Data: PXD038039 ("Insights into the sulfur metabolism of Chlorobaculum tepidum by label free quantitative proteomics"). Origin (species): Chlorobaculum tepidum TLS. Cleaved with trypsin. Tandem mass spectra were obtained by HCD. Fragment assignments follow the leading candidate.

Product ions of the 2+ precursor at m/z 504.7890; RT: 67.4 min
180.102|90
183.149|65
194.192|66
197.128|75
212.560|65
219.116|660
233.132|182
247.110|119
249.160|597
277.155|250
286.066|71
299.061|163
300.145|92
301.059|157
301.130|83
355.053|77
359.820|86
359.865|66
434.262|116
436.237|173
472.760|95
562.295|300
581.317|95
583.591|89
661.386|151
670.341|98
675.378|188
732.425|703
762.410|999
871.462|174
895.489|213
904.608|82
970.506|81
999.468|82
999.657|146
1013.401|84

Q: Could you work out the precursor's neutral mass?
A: Applying (m/z − 1.00728) × 2 yields 1007.563 Da.

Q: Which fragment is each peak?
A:
434.262 y4
661.386 y6
732.425 y7
895.489 y8
277.155 b2
249.160 a2

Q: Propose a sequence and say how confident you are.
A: LYAVQTSVK
Estimated probability: 99%
Lower-ranked matches: none